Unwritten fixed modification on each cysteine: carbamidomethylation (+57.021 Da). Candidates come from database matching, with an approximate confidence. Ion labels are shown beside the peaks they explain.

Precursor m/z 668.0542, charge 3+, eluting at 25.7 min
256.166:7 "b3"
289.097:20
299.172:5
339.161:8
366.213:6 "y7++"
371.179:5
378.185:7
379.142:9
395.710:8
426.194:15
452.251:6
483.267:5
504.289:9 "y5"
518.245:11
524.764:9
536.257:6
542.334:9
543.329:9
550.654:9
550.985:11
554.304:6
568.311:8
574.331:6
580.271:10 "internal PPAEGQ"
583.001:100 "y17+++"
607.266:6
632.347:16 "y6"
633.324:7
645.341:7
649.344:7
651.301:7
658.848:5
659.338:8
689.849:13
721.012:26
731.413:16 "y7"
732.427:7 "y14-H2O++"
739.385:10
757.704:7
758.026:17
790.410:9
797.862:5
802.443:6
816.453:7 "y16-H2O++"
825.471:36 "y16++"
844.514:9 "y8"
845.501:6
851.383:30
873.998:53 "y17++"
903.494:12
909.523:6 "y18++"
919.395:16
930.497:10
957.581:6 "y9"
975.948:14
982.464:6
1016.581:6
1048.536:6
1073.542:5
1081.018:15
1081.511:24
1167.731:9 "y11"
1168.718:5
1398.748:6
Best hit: ALAPPAEGQPLLIVQSGGKR
Confidence: probable, 90%
Other contenders: -
Modified residues: none
Formula: C89H152N26O26
Calculated monoisotopic mass: 2001.1371 Da
Precursor mass error: +1.8 ppm
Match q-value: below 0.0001

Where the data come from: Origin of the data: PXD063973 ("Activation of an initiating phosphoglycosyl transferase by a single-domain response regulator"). Organism of origin: Myxococcus xanthus DK 1622. Recorded for this sample: strain: DK1622 background; material: cells. Digest: trypsin. The instrument in this experiment was Orbitrap Exploris 480; ions were fragmented by HCD.